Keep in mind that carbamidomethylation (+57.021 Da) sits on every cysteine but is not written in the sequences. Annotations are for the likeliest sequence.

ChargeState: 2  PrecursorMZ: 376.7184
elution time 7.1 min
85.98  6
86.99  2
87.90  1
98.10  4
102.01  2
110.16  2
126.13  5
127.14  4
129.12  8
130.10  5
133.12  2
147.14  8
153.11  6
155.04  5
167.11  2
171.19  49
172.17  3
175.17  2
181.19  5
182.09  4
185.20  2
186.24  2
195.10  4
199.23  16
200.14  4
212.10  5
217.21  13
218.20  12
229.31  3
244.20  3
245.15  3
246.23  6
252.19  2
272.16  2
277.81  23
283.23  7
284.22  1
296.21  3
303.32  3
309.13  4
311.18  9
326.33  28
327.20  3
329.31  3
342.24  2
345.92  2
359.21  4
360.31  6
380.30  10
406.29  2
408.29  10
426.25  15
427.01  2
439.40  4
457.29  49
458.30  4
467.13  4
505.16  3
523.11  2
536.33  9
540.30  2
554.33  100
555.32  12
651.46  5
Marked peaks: 147.14 -> y1 | 246.23 -> y2 | 303.32 -> y3 | 360.31 -> y4 | 457.29 -> y5 | 554.33 -> y6 | 277.81 -> y6(2+) | 651.46 -> y7 | 326.33 -> y7(2+) | 199.23 -> b2 | 296.21 -> b3 | 129.12 -> y1-18 | 536.33 -> y6-18 | 181.19 -> b2-18 | 171.19 -> a2 | 458.30 -> y5 13C | 555.32 -> y6 13C
Top candidate: TPPPGGVK
ID confidence: secure
Modifications: none; Chemical formula: C34H57N9O10; Monoisotopic mass: 751.4228 Da; Share of listed intensity explained: 63%; Backbone bonds with an ion: 7 of 7; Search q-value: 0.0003; Source protein: Secretory carrier-associated membrane protein 1 (SCAMP1, O15126); Position in protein: 45-52; Organism: Homo sapiens

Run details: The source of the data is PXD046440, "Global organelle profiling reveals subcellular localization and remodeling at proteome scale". The study's record names Homo sapiens and Human coronavirus OC43. The study maps the subcellular location of human proteins by immuno-capture of organelles and subcellular structures from HEK293 cells carrying CRISPR-introduced endogenous tags, followed by mass spectrometry. It also profiles how protein localization changes after infection with coronavirus OC43. A centrifugation-based nuclear/organelle/cytosol fractionation complements the immunoprecipitations. Recorded for this sample: strain: HEK293; material: cells. Peptides were generated by digestion with trypsin. Data were collected with HCD fragmentation on Orbitrap Fusion Lumos. Fragments were measured at unit resolution, so match them within 0.5 m/z.